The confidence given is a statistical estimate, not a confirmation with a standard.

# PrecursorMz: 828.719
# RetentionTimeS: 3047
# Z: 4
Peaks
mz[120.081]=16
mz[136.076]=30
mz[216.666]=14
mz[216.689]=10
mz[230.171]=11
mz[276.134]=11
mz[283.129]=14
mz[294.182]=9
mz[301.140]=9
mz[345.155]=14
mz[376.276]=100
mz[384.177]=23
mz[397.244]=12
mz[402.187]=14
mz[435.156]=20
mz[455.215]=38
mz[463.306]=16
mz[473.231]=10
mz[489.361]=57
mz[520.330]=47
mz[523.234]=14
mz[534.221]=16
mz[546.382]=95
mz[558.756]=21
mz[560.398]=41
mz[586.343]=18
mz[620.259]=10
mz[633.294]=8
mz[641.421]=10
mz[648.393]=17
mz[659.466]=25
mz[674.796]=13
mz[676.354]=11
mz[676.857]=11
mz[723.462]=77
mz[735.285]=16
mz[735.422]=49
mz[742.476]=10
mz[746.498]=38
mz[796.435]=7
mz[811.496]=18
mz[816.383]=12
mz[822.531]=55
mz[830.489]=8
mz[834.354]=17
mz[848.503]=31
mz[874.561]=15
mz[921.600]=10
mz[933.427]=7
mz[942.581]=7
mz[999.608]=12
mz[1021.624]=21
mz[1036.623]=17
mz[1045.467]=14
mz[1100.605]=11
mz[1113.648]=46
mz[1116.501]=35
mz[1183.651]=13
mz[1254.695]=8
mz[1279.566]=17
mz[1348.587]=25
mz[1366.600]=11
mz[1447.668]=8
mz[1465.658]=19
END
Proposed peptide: (tmt)-VQLATSIGNPPVSLLQQC(cam)TNILSQGSK(tmt), probability 90%
Mods: a TMT 6/10/11-plex tag on the N-terminus, carbamidomethylation on C18 and a TMT 6/10/11-plex tag on K27 | Calculated monoisotopic mass: 3310.8325 Da | Share of listed intensity explained: 28% | Bond coverage: 11 of 26 | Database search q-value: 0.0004 | Protein match: General vesicular transport factor p115 (Uso1, P41542) | Position in protein: 461-487 | Precursor neutral mass: 3310.847 Da
Peak identities:
230.17	cleaved tag
294.18	int(PPV)
376.28	y1
397.24	int(PVSL)
463.31	y2
520.33	y3
641.42	b4
648.39	y4
735.42	y5
742.48	b5
811.50	b6-H2O
830.49	y6-H2O
848.50	y6
942.58	b7
999.61	b8
1113.65	b9

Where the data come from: Biological source: Rattus norvegicus. Recorded for this sample: material: adenohypophysis; multiplexed conditions: negative control and GnRH (gonadorelin) treated. enzyme=trypsin. Setup: Q Exactive HF, HCD.